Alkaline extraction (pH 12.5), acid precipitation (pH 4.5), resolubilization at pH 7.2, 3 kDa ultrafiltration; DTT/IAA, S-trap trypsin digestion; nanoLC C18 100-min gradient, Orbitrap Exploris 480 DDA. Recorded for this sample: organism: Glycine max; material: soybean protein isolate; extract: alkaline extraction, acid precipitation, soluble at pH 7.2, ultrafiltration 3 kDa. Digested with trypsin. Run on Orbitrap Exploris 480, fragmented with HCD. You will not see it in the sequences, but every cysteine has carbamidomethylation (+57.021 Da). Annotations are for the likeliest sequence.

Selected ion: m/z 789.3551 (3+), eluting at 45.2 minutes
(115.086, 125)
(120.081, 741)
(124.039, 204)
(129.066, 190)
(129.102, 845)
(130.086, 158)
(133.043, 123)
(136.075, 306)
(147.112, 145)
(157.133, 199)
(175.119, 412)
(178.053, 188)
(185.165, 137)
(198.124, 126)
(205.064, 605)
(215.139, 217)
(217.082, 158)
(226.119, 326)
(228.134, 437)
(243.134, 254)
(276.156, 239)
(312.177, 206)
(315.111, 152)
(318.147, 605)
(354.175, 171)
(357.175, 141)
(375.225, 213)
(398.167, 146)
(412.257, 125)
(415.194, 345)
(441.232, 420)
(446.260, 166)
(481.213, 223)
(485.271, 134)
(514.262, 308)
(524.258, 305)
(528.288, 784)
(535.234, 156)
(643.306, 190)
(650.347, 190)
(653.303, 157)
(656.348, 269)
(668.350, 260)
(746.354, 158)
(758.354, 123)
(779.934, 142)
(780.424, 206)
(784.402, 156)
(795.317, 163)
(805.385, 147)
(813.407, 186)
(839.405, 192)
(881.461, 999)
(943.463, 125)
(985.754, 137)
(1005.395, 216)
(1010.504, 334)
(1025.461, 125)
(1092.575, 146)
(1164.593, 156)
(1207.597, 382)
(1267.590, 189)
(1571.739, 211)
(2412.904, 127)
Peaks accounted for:
y1 +R	175.12
y4 +PQQ	528.29
y5 +Q	656.35
y6 +Q	784.40
y7 +P	881.46
y7++	441.23
y8 +E	1010.50
y13	1571.74
b2 +GM[Oxidation]	205.06
b3 +I	318.15
b4 +Y	481.21
b7 +PGC	795.32
internal-PGC	315.11
internal-PQQ	354.18
immonium F	120.08
immonium C(cam)	133.04
immonium Y	136.08
Best hit: GM[Oxidation]IYPGCPSTFEEPQQPQQR [0.99]
Modifications: oxidation on M2; Chemical formula: C101H152N28O34S2; Error: -1.4 ppm; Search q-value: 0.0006; Source protein: Glycinin G1 (GY1, P04776); Position in protein: 101-120; Organism: Glycine max; Cleavage: one end was not made by the enzyme; Residues whose order the peaks leave open: G1-M2, P5-C7, P8-E12, P17-Q19